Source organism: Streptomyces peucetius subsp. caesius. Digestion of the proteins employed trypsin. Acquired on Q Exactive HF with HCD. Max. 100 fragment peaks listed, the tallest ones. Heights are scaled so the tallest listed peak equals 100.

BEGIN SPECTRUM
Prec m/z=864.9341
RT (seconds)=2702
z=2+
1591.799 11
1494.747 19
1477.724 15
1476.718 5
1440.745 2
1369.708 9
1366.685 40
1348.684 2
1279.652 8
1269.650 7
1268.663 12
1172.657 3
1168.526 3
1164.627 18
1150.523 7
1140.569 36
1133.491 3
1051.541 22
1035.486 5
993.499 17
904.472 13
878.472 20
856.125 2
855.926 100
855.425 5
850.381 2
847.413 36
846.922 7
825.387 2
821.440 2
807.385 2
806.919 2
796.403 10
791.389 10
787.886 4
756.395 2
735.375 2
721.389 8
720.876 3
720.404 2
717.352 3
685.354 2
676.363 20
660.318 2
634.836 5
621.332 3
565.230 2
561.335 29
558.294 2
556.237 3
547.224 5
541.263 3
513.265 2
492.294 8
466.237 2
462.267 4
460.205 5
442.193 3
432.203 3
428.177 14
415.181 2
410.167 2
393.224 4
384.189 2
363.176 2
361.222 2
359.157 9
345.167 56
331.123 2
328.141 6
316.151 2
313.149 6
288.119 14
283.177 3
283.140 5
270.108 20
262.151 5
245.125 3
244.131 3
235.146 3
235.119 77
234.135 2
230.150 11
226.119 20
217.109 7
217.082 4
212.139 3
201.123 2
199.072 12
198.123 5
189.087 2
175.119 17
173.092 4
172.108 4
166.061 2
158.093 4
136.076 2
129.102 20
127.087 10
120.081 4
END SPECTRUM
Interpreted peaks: 855.926 is p-H2O++; 235.119 is b2; 345.167 is b3-H2O; 1366.685 is y12; 561.335 is y5; 1051.541 is y9; 676.363 is y6; 226.119 is int PQ; 1494.747 is y13; 1164.627 is y10; 175.119 is y1; 1477.724 is y13-NH3; 428.177 is int PQSD; 904.472 is y8; 1591.799 is y14; 791.389 is y7; 796.403 is y14++; 1279.652 is y11; 217.109 is b2-H2O; 1150.523 is b10-H2O; 313.149 is int PQS; 547.224 is b5-H2O; 198.123 is int PQ-CO; 1035.486 is b9-H2O; 262.151 is y2; 462.267 is y4; 158.093 is y1-NH3; 787.886 is y14-NH3++; 120.081 is F immonium; 541.263 is int PQSDI; 245.125 is y2-NH3; 1168.526 is b10; 432.203 is b4-H2O; 331.123 is int QSD; 1348.684 is y12-H2O; 361.222 is y3; 825.387 is b7; 807.385 is b7-H2O; 363.176 is b3; 316.151 is int SDI; 201.123 is int VT
Candidate sequences:
1. HPQSDIFLDDVTVSR, 0.99
Modifications: none | Chemical formula: C75H117N21O26 | Monoisotopic mass: 1727.8479 Da | Intensity explained: 61% | Backbone bonds with an ion: 14 of 14 | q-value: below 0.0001 | From protein: FHA domain-containing protein (OGH68_05580, A0ABY6IL14) | Organism: Streptomyces peucetius | Neutral mass: 1727.854 Da | Order not fixed by the main ion series: none